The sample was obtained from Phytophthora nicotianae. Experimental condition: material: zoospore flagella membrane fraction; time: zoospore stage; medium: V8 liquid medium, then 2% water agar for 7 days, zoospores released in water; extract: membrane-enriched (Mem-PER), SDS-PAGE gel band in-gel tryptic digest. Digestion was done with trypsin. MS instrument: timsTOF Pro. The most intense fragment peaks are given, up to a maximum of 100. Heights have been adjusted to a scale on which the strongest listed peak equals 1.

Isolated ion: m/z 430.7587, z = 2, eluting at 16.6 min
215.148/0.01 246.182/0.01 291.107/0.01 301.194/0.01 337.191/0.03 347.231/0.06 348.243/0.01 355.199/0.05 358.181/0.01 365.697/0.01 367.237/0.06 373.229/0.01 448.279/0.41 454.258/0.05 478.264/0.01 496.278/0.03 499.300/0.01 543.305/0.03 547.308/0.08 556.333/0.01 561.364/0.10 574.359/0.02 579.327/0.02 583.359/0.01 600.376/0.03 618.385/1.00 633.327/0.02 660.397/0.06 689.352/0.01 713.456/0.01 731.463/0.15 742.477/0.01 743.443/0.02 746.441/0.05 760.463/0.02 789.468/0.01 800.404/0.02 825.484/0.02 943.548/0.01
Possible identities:
  ELGITTVK (99%)
Chemical formula: C38H69N9O13 | Monoisotopic mass: 859.5015 Da | Matched intensity: 72% | Bonds covered: 6 of 7 | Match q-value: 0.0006 | Observed mass: 859.503 Da
Peak labels: y(2) 246.182, y(3) 347.231, y(4) 448.279, y(5) 561.364, y(6) 618.385, y(7) 731.463, y(6)-H2O 600.376, y(7)-H2O 713.456, b(5)-H2O 496.278